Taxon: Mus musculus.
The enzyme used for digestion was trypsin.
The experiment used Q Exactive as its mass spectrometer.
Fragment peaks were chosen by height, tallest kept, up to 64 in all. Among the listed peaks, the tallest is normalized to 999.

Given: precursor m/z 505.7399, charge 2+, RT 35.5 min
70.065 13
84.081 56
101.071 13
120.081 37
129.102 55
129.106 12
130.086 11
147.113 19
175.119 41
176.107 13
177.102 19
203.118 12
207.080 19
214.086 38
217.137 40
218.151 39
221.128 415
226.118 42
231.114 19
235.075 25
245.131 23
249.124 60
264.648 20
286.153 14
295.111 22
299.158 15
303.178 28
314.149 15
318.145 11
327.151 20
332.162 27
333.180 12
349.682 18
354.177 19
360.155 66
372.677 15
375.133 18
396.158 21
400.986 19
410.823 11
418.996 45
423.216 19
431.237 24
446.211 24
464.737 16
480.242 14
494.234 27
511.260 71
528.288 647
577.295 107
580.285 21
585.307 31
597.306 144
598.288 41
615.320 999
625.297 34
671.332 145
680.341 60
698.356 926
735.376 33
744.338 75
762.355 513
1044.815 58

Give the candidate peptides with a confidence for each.
1) TFM[Oxidation]SPQQR [0.99]

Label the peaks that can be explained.
* 70.065 = Imm-P
* 101.071 = Imm-Q
* 120.081 = Imm-F
* 175.119 = y1
* 207.080 = internal M[Oxidation]S-CO
* 221.128 = a2
* 226.118 = internal PQ
* 231.114 = b2-H2O
* 235.075 = internal M[Oxidation]S
* 249.124 = b2
* 264.648 = y4 2+
* 286.153 = y2-NH3
* 295.111 = internal FM[Oxidation]
* 299.158 = y5-H2O 2+
* 303.178 = y2
* 332.162 = b3-CH4SO
* 354.177 = internal PQQ
* 372.677 = y6-H2O 2+
* 396.158 = b3
* 431.237 = y3
* 446.211 = y7-H2O 2+
* 511.260 = y4-NH3
* 528.288 = y4
* 597.306 = y5-H2O
* 598.288 = y5-NH3
* 615.320 = y5
* 698.356 = y6-CH4SO
* 744.338 = y6-H2O
* 762.355 = y6